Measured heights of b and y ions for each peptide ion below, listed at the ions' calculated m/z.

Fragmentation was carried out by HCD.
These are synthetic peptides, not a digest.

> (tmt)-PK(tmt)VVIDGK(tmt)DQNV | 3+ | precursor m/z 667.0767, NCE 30
{232.129, 3}(y2)  {342.744, 10}(b2^2+)  {360.188, 2}(y3)  {392.278, 33}(b3^2+)  {441.812, 71}(b4^2+)  {498.355, 36}(b5^2+)  {502.764, 2}(y7^2+)  {555.868, 100}(b6^2+)
{559.306, 2}(y8^2+)  {584.379, 3}(b7^2+)  {658.375, 3}(y10^2+)  {763.008, 3}(b8^2+)  {783.549, 3}(b3)  {820.521, 6}(b9^2+)  {832.473, 1}(y5)  {882.618, 3}(b4)
{884.550, 4}(b10^2+)  {889.494, 31}(y6)  {995.702, 3}(b5)  {1004.521, 12}(y7)  {1110.729, 2}(b6)  {1117.605, 13}(y8)  {1216.673, 4}(y9)

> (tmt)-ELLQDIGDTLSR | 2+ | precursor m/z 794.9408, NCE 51
{175.119, 45}(y1)  {262.151, 11}(y2)  {359.213, 100}(b1)  {375.235, 6}(y3)  {472.297, 55}(b2)  {476.283, 29}(y4)  {585.381, 25}(b3)  {591.310, 1}(y5)
{648.331, 3}(y6)  {713.440, 7}(b4)  {761.415, 11}(y7)  {828.466, 29}(b5)  {876.442, 1}(y8)  {1113.599, 1}(b8)

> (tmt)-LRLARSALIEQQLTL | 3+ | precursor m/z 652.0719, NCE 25
{233.150, 100}(y2)  {676.932, 20}(b10^2+)  {740.962, 20}(b11^2+)  {804.991, 80}(b12^2+)  {861.533, 100}(b13^2+)  {912.057, 20}(b14^2+)

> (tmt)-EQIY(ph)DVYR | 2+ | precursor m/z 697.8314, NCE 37
{175.119, 87}(y1)  {338.182, 29}(y2)  {359.213, 42}(b1)  {437.251, 100}(y3)  {487.271, 39}(b2)  {552.278, 6}(y4)  {600.355, 31}(b3)  {795.307, 8}(y5)
{843.385, 10}(b4)  {908.391, 9}(y6)  {958.412, 78}(b5)  {1036.450, 2}(y7)  {1057.480, 19}(b6)  {1220.544, 12}(b7)

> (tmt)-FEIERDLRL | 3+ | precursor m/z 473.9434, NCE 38
{132.102, 4}(y1)  {288.203, 87}(y2)  {336.711, 9}(y5^2+)  {377.239, 26}(b1)  {401.233, 14}(y6^2+)  {401.287, 64}(y3)  {452.758, 10}(b5^2+)  {457.775, 11}(y7^2+)
{506.281, 72}(b2)  {510.272, 100}(b6^2+)  {516.314, 12}(y4)  {522.296, 4}(y8^2+)  {566.814, 9}(b7^2+)  {619.365, 17}(b3)  {748.408, 7}(b4)

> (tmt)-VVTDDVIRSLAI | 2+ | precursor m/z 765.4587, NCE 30
{203.139, 7}(y2)  {329.239, 87}(b1)  {403.255, 1}(y4)  {428.307, 42}(b2)  {529.355, 12}(b3)  {559.356, 9}(y5)  {564.335, 54}(b8^2+)  {607.851, 21}(b9^2+)
{644.382, 73}(b4)  {664.393, 53}(b10^2+)  {672.440, 6}(y6)  {699.911, 75}(b11^2+)  {759.409, 100}(b5)  {771.509, 99}(y7)  {858.477, 30}(b6)  {886.536, 55}(y8)
{971.561, 14}(b7)  {1001.563, 7}(y9)  {1102.610, 30}(y10)  {1201.679, 41}(y11)

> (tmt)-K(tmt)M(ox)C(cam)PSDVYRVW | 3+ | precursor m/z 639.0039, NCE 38
{205.097, 36}(y1)  {294.218, 39}(b1^2+)  {304.166, 16}(y2)  {367.735, 9}(b2^2+)  {447.751, 14}(b3^2+)  {460.267, 11}(y3)  {539.793, 5}(b5^2+)  {587.428, 16}(b1)
{597.307, 82}(b6^2+)  {623.330, 18}(y4)  {646.841, 20}(b7^2+)  {722.398, 100}(y5)  {728.372, 11}(b8^2+)  {806.423, 5}(b9^2+)  {837.425, 20}(y6)  {924.457, 11}(y7)
{1021.510, 75}(y8)  {1181.541, 9}(y9)  {1455.738, 5}(b8)

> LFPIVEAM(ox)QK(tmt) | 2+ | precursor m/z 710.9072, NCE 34
{261.160, 14}(b2)  {358.213, 12}(b3)  {376.276, 26}(y1)  {471.297, 5}(b4)  {475.763, 15}(y6^2+)  {504.334, 22}(y2)  {532.305, 3}(y7^2+)  {570.365, 3}(b5)
{580.831, 100}(y8^2+)  {651.370, 20}(y3)  {654.365, 5}(y9^2+)  {722.407, 31}(y4)  {770.445, 2}(b7)  {851.449, 42}(y5)  {950.518, 30}(y6)  {1063.602, 4}(y7)
{1160.655, 9}(y8)

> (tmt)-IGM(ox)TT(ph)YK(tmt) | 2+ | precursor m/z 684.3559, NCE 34
{343.254, 63}(b1)  {376.276, 51}(y1)  {400.276, 22}(b2)  {539.339, 100}(y2)  {547.311, 10}(b3)  {648.359, 11}(b4)  {720.353, 4}(y3)  {829.373, 6}(b5)
{1025.458, 2}(y6)

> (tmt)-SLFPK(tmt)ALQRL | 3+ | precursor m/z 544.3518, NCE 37
{132.102, 7}(y1)  {288.203, 8}(y2)  {317.202, 23}(b1)  {416.262, 7}(y3)  {430.286, 48}(b2)  {479.324, 3}(y6^2+)  {516.336, 79}(b5^2+)  {527.850, 51}(y7^2+)
{529.346, 10}(y4)  {551.855, 100}(b6^2+)  {577.355, 46}(b3)  {600.383, 10}(y5)  {601.385, 37}(y8^2+)  {608.397, 67}(b7^2+)  {657.927, 23}(y9^2+)  {672.426, 51}(b8^2+)
{674.407, 3}(b4)  {1054.693, 14}(y7)

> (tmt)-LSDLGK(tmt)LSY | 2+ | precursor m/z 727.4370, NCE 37
{182.081, 1}(y1)  {269.113, 1}(y2)  {343.254, 34}(b1)  {430.286, 14}(b2)  {536.842, 44}(b6^2+)  {545.313, 100}(b3)  {593.384, 26}(b7^2+)  {636.900, 26}(b8^2+)
{658.397, 19}(b4)  {715.419, 14}(b5)  {739.455, 10}(y4)  {796.477, 24}(y5)  {909.561, 43}(y6)  {1024.588, 11}(y7)  {1072.677, 1}(b6)  {1111.620, 34}(y8)

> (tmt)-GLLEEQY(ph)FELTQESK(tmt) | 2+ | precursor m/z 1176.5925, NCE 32
{287.192, 36}(b1)  {376.276, 76}(y1)  {400.276, 76}(b2)  {463.308, 90}(y2)  {513.360, 78}(b3)  {592.350, 40}(y3)  {642.402, 100}(b4)  {720.409, 40}(y4)
{771.445, 61}(b5)  {821.457, 65}(y5)  {899.504, 36}(b6)  {934.541, 40}(y6)  {1063.583, 28}(y7)  {1142.533, 30}(b7)  {1210.652, 35}(y8)  {1289.602, 15}(b8)
{1418.644, 33}(b9)  {1453.681, 18}(y9)  {1531.728, 20}(b10)  {1581.740, 5}(y10)  {1710.782, 8}(y11)  {1760.835, 5}(b12)  {1889.877, 7}(b13)  {1952.909, 7}(y13)

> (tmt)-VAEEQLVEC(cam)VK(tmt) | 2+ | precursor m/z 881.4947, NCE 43
{329.239, 98}(b1)  {376.276, 82}(y1)  {400.276, 46}(b2)  {475.344, 31}(y2)  {529.318, 66}(b3)  {635.375, 36}(y3)  {658.361, 68}(b4)  {764.417, 35}(y4)
{786.419, 100}(b5)  {863.486, 29}(y5)  {899.504, 52}(b6)  {976.570, 15}(y6)  {998.572, 18}(b7)  {1127.615, 15}(b8)

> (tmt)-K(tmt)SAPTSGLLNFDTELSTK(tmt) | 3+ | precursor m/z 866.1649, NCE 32
{294.218, 1}(b1^2+)  {337.734, 2}(b2^2+)  {373.252, 10}(b3^2+)  {376.276, 17}(y1)  {421.779, 1}(b4^2+)  {472.302, 7}(b5^2+)  {477.323, 24}(y2)  {515.818, 9}(b6^2+)
{544.329, 53}(b7^2+)  {564.355, 63}(y3)  {600.871, 100}(b8^2+)  {657.413, 71}(b9^2+)  {674.460, 3}(b2)  {677.440, 37}(y4)  {714.435, 75}(b10^2+)  {745.497, 11}(b3)
{787.969, 21}(b11^2+)  {806.482, 18}(y5)  {845.482, 42}(b12^2+)  {896.006, 11}(b13^2+)  {907.530, 24}(y6)  {943.598, 2}(b5)  {960.528, 17}(b14^2+)  {1005.533, 1}(y17^2+)
{1017.070, 6}(b15^2+)  {1022.557, 22}(y7)  {1030.630, 3}(b6)  {1060.586, 3}(b16^2+)  {1087.651, 4}(b7)  {1169.625, 11}(y8)  {1200.735, 8}(b8)  {1283.668, 13}(y9)
{1313.819, 5}(b9)  {1396.752, 4}(y10)  {1427.862, 2}(b10)